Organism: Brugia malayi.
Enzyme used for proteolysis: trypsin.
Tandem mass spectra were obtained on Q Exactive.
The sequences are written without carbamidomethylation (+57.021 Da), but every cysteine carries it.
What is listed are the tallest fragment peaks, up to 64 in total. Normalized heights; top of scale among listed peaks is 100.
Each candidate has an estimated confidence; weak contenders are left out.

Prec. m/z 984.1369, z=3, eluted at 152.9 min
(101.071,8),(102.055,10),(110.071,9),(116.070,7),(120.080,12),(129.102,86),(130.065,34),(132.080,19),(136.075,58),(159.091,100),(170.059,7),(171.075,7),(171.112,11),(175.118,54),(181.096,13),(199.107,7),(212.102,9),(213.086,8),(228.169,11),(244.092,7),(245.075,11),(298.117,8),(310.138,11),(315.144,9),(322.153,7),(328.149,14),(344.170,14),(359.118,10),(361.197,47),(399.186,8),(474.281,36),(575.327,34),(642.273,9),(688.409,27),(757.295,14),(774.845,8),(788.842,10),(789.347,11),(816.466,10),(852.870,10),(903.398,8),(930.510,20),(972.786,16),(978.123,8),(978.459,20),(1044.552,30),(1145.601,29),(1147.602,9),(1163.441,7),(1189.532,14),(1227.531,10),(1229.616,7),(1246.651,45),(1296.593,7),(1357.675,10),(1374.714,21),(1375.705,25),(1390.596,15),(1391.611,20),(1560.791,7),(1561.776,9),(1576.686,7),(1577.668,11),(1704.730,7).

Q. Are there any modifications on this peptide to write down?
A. None.

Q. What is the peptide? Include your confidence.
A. VKPTEAGGEDENYWQTTNNQLTLWR
Confidence in the match: very high, 98%
Other possibilities: none found

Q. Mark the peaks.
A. 159.091: W immonium | 136.075: Y immonium | 175.118: y1 | 361.197: y2 | 1246.651: y10 | 474.281: y3 | 575.327: y4 | 1044.552: y8 | 1145.601: y9 | 688.409: y5 | 1374.714: y11 | 978.459: p-17(3+) | 1391.611: b13 13C | 930.510: y7 | 1390.596: b13 | 328.149: int PTE | 344.170: y2-17 | 1189.532: y20-18(2+) | 181.096: int PT-18 | 310.138: int PTE-18 | 789.347: b14(2+) 13C | 171.112: int PT-28 | 245.075: int ED | 228.169: b2 | 1227.531: b12 | 816.466: y6 | 1357.675: y11-17 | 102.055: E immonium | 359.118: int DEN | 852.870: b15(2+) | 788.842: b14(2+) | 315.144: int WQ | 399.186: int PTEA | 101.071: Q immonium | 903.398: b16(2+) | 978.123: p-18(3+) | 244.092: int EN | 1560.791: y12 | 1576.686: b14 | 199.107: int PT | 1229.616: y10-17 | 1704.730: b15